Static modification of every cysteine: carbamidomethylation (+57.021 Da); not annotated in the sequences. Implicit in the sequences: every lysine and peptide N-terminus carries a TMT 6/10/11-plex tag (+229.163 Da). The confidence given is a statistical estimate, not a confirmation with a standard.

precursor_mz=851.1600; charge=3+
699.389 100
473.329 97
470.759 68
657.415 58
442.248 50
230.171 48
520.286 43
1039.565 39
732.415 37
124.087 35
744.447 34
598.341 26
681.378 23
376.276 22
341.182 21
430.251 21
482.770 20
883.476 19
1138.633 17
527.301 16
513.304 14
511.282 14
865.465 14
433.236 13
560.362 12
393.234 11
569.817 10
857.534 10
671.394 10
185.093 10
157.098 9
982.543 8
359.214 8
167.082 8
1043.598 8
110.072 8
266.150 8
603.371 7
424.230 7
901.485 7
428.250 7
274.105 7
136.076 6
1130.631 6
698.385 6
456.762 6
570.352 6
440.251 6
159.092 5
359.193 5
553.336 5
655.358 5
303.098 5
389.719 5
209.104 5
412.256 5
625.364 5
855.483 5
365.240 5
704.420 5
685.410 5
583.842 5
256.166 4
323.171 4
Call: EAPATPSVGVIAVSGEISPSPK
Est. probability: 90%
Modified residues: only the fixed ones
Formula: C108[13C]8H193N25[15N]2O36
Monoisotopic mass: 2550.4311 Da
Precursor mass error: +10.6 ppm
From protein: Nascent polypeptide-associated complex subunit alpha, muscle-specific form (Naca, P70670)
Taxon: Mus musculus
Neutral mass: 2550.458 Da
Assignments: 376.276 is y1, 473.329 is y2, 560.362 is y3, 657.415 is y4, 744.447 is y5, 857.534 is y6, 1043.598 is y8, 1130.631 is y9, 359.214 is b1, 430.251 is b2, 527.301 is b3, 598.341 is b4, 699.389 is b5, 883.476 is b7, 982.543 is b8, 1039.565 is b9, 1138.633 is b10, 681.378 is b5-18, 865.465 is b7-18, 671.394 is a5, 855.483 is a7, 157.098 is int(VG), 167.082 is int(PS-18), 185.093 is int(PS), 256.166 is int(VGV), 274.105 is int(SGE), 341.182 is int(APAT), 440.251 is int(PSVGV), 553.336 is int(PSVGVI), 230.171 is intact tag

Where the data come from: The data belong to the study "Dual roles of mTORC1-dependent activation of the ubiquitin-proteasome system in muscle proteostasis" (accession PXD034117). The specimen is from Mus musculus. Recorded for this sample: material: skeletal muscle. Peptides were generated by digestion with trypsin. MS used: Q Exactive HF.